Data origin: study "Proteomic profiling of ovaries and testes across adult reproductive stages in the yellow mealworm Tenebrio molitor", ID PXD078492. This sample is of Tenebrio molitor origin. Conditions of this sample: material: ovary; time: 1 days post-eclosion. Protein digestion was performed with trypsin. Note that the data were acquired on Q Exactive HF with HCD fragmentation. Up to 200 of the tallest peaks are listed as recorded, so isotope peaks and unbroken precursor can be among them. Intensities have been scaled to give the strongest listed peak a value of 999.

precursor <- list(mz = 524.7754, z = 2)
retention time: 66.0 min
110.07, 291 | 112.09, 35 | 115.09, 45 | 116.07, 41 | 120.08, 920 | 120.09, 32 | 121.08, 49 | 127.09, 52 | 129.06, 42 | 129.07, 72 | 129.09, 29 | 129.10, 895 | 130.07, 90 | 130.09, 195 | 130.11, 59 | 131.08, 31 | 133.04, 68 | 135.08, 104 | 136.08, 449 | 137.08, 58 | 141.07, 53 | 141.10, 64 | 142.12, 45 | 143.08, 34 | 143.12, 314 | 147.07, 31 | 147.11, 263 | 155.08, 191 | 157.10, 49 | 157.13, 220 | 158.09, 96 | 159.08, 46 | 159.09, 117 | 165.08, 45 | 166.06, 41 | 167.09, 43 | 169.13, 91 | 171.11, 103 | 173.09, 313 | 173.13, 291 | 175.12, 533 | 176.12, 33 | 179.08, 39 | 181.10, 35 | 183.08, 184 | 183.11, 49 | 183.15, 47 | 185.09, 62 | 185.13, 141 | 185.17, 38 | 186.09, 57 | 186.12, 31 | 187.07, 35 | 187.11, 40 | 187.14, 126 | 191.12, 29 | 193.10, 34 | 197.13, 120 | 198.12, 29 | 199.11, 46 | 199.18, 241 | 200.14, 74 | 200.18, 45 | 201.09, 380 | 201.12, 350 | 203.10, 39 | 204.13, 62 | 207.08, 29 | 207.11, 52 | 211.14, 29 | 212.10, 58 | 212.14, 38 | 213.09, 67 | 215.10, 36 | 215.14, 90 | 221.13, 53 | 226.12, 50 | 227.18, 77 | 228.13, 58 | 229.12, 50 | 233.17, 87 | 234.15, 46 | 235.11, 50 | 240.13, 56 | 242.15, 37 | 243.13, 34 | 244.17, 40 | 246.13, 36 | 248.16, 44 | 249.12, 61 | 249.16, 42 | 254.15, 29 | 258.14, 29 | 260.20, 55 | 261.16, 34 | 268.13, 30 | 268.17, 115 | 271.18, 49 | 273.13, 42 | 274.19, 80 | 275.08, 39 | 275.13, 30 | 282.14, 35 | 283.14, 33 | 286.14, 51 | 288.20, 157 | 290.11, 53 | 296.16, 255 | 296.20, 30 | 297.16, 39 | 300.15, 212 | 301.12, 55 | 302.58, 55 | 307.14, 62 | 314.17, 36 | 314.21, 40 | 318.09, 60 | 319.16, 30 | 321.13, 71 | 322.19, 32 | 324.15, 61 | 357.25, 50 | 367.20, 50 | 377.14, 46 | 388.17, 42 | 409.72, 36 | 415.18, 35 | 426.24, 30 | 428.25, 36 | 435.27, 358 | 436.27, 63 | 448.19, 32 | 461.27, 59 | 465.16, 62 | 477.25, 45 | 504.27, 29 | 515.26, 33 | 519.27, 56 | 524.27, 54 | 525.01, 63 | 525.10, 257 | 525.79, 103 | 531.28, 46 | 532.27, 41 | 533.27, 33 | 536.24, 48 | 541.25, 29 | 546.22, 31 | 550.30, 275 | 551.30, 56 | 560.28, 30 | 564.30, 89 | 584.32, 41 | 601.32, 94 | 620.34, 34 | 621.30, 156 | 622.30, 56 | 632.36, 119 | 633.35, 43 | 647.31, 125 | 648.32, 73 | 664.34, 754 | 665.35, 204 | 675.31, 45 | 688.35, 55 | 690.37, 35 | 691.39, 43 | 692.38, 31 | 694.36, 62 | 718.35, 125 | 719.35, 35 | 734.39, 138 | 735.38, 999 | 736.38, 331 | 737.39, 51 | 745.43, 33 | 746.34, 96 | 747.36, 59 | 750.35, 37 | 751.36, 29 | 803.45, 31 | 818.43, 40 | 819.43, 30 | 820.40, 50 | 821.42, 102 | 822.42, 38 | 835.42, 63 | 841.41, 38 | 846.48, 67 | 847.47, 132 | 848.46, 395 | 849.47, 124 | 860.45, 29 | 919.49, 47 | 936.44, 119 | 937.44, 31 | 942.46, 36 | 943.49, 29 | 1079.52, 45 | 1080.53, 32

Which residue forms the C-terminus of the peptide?
The residue is arginine (R).

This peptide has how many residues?
9 amino acid residues.

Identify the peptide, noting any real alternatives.
EALANDFIR
Reliability: 0.99

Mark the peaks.
immonium R-NH3 = 112.09, immonium F = 120.08, immonium F isotope = 121.08, internal-AL-CO = 157.13, y1-NH3 = 158.09, a2 = 173.09, y1 = 175.12, y1 isotope = 176.12, b2-H2O = 183.08, internal-AL = 185.13, internal-AN = 186.09, b2 = 201.09, internal-FI-CO = 233.17, internal-FI = 261.16, y2-NH3 = 271.18, y2 = 288.20, b3-H2O = 296.16, b3-H2O isotope = 297.16, internal-AND = 301.12, b3 = 314.17, b4-H2O = 367.20, internal-NDF = 377.14, y3 = 435.27, y3 isotope = 436.27, internal-ANDF = 448.19, y4 = 550.30, y4 isotope = 551.30, y5-NH3 = 647.31, y5-NH3 isotope = 648.32, y5 = 664.34, y5 isotope = 665.35, y6-NH3 = 718.35, y6-NH3 isotope = 719.35, y6 = 735.38, y6 isotope = 736.38, y6 2nd isotope = 737.39, y7 = 848.46, y7 isotope = 849.47

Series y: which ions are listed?
y1, y2, y3, y4, y5, y6 and y7.

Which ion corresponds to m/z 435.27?
The signal at m/z 435.27 corresponds to y3, namely the last 3 residues (FIR), charge 1+.

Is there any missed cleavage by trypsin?
No, none.